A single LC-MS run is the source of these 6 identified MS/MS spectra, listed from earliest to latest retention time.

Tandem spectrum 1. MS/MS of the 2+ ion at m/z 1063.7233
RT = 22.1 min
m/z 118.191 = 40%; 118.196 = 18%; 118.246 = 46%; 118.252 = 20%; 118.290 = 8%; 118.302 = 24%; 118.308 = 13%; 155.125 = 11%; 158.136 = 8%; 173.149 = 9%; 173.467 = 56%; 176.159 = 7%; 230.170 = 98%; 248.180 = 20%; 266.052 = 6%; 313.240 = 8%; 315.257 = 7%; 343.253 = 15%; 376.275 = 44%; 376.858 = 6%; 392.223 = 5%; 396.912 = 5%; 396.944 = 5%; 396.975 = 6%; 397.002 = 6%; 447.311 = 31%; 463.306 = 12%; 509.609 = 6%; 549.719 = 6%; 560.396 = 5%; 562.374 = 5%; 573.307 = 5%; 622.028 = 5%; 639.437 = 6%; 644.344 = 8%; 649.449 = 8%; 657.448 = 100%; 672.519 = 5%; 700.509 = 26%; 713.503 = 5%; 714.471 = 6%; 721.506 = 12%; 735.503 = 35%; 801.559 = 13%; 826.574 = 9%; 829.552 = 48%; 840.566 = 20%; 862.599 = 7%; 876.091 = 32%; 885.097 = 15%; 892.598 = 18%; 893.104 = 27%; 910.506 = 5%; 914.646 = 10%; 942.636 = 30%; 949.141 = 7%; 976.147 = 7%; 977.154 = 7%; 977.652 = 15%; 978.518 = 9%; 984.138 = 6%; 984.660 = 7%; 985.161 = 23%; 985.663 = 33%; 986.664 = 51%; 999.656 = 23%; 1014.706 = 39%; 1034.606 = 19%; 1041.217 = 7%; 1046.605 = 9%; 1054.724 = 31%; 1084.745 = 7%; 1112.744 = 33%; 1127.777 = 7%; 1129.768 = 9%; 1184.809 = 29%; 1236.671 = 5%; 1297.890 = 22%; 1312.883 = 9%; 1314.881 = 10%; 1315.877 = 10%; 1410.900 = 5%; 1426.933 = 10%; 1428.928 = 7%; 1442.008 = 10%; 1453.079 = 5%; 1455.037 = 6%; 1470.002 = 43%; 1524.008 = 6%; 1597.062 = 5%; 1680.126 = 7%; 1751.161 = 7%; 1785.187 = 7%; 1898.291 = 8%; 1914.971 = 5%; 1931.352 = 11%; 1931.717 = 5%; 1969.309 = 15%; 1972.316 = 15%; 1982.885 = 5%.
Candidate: [+229.1629]-LK[+229.1629]ELGIK[+229.1629]PLAK[+229.1629]
Confidence: 99%
Explained intensity: 52%
Order taken from the database: none
Peaks accounted for: y1 376.275, y2 447.311, y3 560.396, y4 657.448, y5 1014.706, y6 1127.777, y7 1184.809, y8 1297.890, y8 2+ 649.449, y9 1426.933, y10 2+ 892.598, b1 343.253, b2 700.509, b3 829.552, b4 942.636, b5 999.656, b6 1112.744, b7 1470.002, b7 2+ 735.503, b9 1680.126, b9 2+ 840.566, b10 1751.161, b10 2+ 876.091, y4-H2O 639.437, a1 315.257, a2 672.519, a3 801.559, a4 914.646, a6 1084.745, a7 1442.008, precursor-H2O 2+ 1054.724, whole tag 230.170, y10 2+ isotope 893.104

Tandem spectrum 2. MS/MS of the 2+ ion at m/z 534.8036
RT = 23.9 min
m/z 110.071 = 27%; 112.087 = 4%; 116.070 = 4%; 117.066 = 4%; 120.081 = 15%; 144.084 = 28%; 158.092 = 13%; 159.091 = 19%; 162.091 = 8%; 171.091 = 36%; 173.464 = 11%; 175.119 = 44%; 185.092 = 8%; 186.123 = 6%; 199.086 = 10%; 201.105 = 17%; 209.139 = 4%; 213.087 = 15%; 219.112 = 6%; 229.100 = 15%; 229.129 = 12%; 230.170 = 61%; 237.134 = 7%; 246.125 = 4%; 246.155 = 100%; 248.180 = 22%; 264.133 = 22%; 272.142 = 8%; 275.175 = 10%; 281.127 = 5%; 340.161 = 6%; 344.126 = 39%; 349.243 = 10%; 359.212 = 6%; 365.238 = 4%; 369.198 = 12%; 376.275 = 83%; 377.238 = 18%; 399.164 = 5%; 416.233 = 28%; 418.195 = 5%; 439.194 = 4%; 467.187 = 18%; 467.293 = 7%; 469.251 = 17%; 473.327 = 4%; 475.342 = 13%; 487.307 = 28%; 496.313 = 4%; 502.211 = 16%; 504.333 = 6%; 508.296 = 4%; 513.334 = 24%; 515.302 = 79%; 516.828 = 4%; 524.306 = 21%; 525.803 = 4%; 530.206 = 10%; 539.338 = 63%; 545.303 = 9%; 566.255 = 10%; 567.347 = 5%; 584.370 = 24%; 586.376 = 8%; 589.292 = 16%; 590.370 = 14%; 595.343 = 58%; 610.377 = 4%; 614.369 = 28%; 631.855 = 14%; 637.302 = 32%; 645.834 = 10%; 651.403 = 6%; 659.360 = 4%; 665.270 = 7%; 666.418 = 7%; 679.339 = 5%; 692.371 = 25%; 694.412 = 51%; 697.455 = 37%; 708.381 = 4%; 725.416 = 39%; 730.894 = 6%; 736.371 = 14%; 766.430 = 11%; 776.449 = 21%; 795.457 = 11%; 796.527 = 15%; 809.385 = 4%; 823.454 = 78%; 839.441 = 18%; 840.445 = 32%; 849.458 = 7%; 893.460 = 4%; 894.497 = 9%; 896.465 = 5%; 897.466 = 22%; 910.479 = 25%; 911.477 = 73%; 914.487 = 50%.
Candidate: [+229.1629]-FFAVEAR
Confidence: 99%
Explained intensity: 29%
Order taken from the database: none
Peaks accounted for: y1 175.119, y2 246.155, y5 545.303, y6 692.371, b1 377.238, b2 524.306, b3 595.343, b4 694.412, b5 823.454, b6 894.497, y1-NH3 158.092, y2-NH3 229.129, a1 349.243, a2 496.313, a3 567.347, a4 666.418, a5 795.457, precursor-H2O 2+ 525.803, imm(R-NH3) 112.087, imm(F) 120.081, whole tag 230.170

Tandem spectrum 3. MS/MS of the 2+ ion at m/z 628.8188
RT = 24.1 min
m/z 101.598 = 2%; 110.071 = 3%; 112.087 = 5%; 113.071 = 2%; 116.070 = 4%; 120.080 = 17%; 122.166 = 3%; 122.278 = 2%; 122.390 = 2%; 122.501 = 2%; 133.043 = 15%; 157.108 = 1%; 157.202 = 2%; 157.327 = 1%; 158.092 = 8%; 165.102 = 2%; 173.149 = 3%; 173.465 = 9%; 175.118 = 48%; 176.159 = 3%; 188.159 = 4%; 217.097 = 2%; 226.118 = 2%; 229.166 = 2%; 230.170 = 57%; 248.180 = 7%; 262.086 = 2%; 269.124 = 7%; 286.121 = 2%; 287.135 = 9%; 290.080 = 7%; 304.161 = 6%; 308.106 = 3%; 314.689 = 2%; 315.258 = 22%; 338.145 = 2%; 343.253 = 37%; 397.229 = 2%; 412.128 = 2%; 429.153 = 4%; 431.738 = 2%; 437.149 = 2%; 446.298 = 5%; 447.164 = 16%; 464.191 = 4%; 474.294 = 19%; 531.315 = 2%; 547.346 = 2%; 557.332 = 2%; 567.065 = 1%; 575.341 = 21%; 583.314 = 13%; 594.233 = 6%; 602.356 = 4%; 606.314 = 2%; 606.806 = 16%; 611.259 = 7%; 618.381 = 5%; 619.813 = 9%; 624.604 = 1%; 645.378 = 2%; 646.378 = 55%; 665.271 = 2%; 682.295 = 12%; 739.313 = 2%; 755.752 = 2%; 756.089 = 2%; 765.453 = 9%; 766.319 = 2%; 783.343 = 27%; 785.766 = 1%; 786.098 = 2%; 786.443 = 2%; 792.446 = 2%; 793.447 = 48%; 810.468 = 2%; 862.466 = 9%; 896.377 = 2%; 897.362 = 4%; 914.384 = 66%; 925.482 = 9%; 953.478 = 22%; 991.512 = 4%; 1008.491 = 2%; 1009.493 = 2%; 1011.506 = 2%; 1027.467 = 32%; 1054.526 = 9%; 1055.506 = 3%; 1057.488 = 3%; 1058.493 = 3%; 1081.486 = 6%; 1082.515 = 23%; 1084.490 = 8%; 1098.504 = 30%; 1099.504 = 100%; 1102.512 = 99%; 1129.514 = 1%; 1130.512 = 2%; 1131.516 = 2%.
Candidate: [+229.1629]-LMTAFC[+57.0215]ER
Confidence: 99%
Explained intensity: 58%
Order taken from the database: none
Peaks accounted for: y1 175.118, y2 304.161, y3 464.191, y4 611.259, y5 682.295, y6 783.343, y7 914.384, b1 343.253, b2 474.294, b3 575.341, b4 646.378, b5 793.447, b6 953.478, b7 1082.515, y1-H2O 157.108, y1-NH3 158.092, y2-NH3 287.135, y3-NH3 447.164, y4-NH3 594.233, y5-NH3 665.271, y6-NH3 766.319, y7-H2O 896.377, y7-NH3 897.362, b3-H2O 557.332, a1 315.258, a2 446.298, a3 547.346, a4 618.381, a5 765.453, a6 925.482, a7 1054.526, precursor-H2O 2+ 619.813, int. C[+57.0215]E-CO 262.086, int. C[+57.0215]E 290.080, int. FC[+57.0215] 308.106, int. FC[+57.0215]E 437.149, imm(R-NH3) 112.087, imm(F) 120.080, imm(C(cam)) 133.043, whole tag 230.170

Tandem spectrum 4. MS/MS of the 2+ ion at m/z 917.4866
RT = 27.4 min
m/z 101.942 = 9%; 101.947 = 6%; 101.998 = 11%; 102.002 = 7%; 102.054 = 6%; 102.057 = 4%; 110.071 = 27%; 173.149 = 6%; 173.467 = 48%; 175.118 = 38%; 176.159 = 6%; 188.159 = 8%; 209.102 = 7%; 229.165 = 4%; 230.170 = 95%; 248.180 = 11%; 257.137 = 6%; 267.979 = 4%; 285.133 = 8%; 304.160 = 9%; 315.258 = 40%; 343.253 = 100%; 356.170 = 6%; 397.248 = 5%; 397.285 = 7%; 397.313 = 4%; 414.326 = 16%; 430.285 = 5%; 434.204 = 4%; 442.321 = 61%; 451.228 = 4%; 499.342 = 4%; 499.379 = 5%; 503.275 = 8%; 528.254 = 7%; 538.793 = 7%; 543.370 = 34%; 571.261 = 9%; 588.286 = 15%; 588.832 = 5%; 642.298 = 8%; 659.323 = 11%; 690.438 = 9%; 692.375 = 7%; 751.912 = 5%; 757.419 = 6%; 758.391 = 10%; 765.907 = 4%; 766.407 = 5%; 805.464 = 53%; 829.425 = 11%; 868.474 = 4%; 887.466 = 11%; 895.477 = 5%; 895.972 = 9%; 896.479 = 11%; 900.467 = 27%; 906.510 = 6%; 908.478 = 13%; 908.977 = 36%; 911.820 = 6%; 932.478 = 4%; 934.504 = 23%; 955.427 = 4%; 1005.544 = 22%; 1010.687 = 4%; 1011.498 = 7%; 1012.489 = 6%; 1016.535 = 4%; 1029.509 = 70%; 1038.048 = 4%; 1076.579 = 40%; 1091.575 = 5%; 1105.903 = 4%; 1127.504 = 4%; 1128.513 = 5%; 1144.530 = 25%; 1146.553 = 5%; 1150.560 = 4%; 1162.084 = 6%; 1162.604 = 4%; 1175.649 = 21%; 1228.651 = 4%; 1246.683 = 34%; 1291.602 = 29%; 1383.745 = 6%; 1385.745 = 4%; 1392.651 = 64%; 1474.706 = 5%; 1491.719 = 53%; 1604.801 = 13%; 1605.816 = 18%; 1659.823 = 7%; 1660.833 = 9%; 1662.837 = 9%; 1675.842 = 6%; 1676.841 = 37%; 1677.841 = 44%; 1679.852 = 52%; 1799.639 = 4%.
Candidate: [+229.1629]-LVTFDEAAVAHFER
Confidence: 99%
Explained intensity: 69%
Order taken from the database: none
Peaks accounted for: y1 175.118, y2 304.160, y3 451.228, y4 588.286, y5 659.323, y6 758.391, y7 829.425, y8 900.467, y9 1029.509, y10 1144.530, y11 1291.602, y12 1392.651, y13 1491.719, b1 343.253, b2 442.321, b3 543.370, b4 690.438, b5 805.464, b6 934.504, b7 1005.544, b8 1076.579, b9 1175.649, b10 1246.683, b11 1383.745, b11 2+ 692.375, b12 2+ 765.907, y3-NH3 434.204, y4-NH3 571.261, y5-NH3 642.298, y9-H2O 1011.498, y9-NH3 1012.489, y10-NH3 1127.504, a1 315.258, a2 414.326, a6 906.510, precursor-H2O 2+ 908.478, precursor-NH3 2+ 908.977, int. AH 209.102, int. HF-CO 257.137, int. HF 285.133, int. AHF 356.170, imm(E) 102.054, imm(H) 110.071, whole tag 230.170, b12 2+ isotope 766.407, y10-NH3 isotope 1128.513

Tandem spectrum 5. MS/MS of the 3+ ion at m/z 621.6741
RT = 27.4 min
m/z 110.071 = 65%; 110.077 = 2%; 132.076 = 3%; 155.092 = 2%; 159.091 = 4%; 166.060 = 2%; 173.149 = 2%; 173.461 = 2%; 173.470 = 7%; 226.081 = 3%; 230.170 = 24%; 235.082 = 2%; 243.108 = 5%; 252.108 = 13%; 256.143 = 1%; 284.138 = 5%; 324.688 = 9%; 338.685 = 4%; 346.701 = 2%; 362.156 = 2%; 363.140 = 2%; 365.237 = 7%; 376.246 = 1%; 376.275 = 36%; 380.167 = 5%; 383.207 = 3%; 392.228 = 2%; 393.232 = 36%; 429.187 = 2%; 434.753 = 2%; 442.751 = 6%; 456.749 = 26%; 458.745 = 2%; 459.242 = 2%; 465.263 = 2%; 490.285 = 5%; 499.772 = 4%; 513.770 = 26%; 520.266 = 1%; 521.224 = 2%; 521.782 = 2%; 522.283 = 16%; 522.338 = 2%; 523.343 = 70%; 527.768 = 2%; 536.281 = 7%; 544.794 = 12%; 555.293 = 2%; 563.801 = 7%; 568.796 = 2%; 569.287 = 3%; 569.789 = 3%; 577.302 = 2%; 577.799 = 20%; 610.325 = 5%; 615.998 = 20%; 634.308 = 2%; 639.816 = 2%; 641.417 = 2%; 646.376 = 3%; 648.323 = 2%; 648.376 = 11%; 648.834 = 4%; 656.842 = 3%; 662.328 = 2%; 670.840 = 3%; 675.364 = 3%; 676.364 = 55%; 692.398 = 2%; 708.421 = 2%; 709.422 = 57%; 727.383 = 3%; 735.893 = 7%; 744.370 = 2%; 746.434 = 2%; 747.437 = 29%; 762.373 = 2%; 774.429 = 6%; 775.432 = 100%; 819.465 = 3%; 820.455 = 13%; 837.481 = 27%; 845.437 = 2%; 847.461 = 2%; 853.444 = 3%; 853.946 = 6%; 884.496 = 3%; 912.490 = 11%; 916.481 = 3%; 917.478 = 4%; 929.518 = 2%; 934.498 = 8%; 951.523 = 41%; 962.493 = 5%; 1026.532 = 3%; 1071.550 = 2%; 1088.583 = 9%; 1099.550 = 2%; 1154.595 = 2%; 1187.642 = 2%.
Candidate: [+229.1629]-YPWVHNQWFK[+229.1629]
Confidence: 99%
Explained intensity: 82%
Order taken from the database: none
Peaks accounted for: y1 376.275, y2 523.343, y3 709.422, y4 837.481, y5 951.523, y6 1088.583, y6 2+ 544.794, y7 1187.642, y9 2+ 735.893, b1 393.232, b2 490.285, b3 676.364, b4 775.432, b5 912.490, b5 2+ 456.749, b6 1026.532, b6 2+ 513.770, b7 1154.595, b7 2+ 577.799, b8 2+ 670.840, b9 2+ 744.370, y3-NH3 692.398, y3-NH3 2+ 346.701, y4-H2O 819.465, y4-NH3 820.455, y5-NH3 934.498, y6-NH3 1071.550, y6-NH3 2+ 536.281, y9-NH3 2+ 727.383, b7-H2O 2+ 568.796, b7-NH3 2+ 569.287, b8-NH3 2+ 662.328, a1 365.237, a4 747.437, a5 884.496, precursor-NH3 3+ 615.998, int. NQ 243.108, int. HN 252.108, int. PW-CO 256.143, int. PW 284.138, int. HNQ 380.167, int. PWV 383.207, int. NQW 429.187, int. PWVH 520.266, int. PWVHN 634.308, imm(H) 110.071, imm(W) 159.091, whole tag 230.170, b7-NH3 2+ isotope 569.789

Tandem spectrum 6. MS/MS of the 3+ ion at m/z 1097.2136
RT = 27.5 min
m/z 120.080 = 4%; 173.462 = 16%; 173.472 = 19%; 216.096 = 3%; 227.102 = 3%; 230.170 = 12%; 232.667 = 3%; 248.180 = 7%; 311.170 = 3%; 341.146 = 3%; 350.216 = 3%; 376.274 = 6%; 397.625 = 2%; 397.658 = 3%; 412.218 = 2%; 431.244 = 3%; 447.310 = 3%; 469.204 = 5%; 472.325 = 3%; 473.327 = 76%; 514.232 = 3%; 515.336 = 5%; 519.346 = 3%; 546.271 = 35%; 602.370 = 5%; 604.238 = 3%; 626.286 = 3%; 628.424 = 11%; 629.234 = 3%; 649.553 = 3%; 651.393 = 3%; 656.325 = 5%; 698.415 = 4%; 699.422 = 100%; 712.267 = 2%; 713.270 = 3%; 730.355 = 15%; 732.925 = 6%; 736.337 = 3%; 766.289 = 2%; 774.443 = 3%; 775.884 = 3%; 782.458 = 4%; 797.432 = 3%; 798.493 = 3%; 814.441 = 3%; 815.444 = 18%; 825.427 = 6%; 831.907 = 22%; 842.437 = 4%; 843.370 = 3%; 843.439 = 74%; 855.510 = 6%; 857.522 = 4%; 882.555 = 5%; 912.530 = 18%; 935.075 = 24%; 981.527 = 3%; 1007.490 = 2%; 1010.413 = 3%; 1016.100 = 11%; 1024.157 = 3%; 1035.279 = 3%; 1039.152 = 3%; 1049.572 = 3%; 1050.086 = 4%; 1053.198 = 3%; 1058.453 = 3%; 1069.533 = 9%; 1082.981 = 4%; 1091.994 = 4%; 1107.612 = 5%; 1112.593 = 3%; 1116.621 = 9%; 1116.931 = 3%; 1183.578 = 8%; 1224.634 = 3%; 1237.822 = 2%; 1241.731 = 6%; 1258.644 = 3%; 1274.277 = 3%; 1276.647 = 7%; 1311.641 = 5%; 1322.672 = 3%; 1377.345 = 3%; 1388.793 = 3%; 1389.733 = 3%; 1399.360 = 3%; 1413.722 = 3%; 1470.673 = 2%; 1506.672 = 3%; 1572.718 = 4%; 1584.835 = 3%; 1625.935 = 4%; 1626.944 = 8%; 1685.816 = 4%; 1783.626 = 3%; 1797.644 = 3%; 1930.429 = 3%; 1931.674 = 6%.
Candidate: [+229.1629]-SNDPSLPENQC[+57.0215]TLSQLC[+57.0215]GFGGVPEPK[+229.1629]
Confidence: 99%
Explained intensity: 59%
Order taken from the database: S1-N2, P4-S5, P7-E8, C11-T12, L13-Q15, G18-F19
Peaks accounted for: y1 376.274, y2 473.327, y3 602.370, y4 699.422, y4 2+ 350.216, y5 798.493, y6 855.510, y7 912.530, y9 1116.621, y10 1276.647, y11 1389.733, b2 431.244, b3 546.271, b5 730.355, b6 843.439, b8 1069.533, b9 1183.578, b10 1311.641, b12 1572.718, y10-H2O 1258.644, b6-H2O 825.427, a6 815.444, int. SQ 216.096, int. PE 227.102, int. GGVP 311.170, int. PEN 341.146, int. PENQ 469.204, int. PENQC[+57.0215] 629.234, imm(F) 120.080, whole tag 230.170

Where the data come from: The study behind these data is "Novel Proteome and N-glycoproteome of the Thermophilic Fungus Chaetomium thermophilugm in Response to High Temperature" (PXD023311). The sample originates from Thermochaetoides thermophila. Sample details: strain: CGMCC 3.17990; material: mycelium; medium: CCM medium; time: 3 days growth; temperature: 30, 50 and 55 °C mixed in one TMT set; fraction: 16. Protease for the digest: trypsin. MS2 spectra: HCD, acquired on Q Exactive Plus.